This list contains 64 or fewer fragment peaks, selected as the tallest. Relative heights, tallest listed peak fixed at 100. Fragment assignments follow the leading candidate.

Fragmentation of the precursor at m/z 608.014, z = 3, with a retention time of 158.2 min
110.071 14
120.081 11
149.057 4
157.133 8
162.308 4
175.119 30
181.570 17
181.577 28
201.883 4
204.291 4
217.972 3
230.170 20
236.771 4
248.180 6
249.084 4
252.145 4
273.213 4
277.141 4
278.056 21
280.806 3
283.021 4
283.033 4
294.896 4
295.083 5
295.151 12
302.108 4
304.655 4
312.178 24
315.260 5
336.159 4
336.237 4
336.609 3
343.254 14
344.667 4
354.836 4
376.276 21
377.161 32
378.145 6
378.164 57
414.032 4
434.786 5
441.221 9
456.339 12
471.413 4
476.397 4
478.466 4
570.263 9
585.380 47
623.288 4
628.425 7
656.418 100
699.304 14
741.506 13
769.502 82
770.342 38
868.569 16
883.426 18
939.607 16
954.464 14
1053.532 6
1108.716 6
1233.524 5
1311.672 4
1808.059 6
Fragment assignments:
175.119  y1
312.178  y2
441.221  y3
570.263  y4
699.304  y5
770.342  y6
883.426  y7
954.464  y8
1053.532  y9
343.254  b1
456.339  b2
585.380  b3
656.418  b4
769.502  b5
868.569  b6
939.607  b7
295.151  y2-NH3
377.161  y6-NH3(2+)
315.260  a1
628.425  a4
741.506  a5
110.071  H immonium
230.170  cleaved tag
Likeliest peptide: [+229.1629]-LLEALVAIAEEEHR
Conf.: firm
Alternative assignments: nothing close
Share of listed intensity explained: 64%; Cleavages seen: 13 of 13; Species: Mus musculus; Observed mass: 1821.020 Da; Stretches of unproven order: none

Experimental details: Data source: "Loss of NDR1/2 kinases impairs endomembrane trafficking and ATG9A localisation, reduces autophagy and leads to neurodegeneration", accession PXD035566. The sample was taken from Mus musculus. The sample: strain: C57BL/6J background; material: hippocampus; time: postnatal day 20; extract: total proteome (phospho-enrichment flow-through), high-pH reversed-phase fraction; tmt mix: 5 control and 5 Ndr1/2 double knockout hippocampi; fraction: high-pH fraction 4. The digest was prepared with trypsin. Run on Orbitrap Eclipse, fragmented with HCD.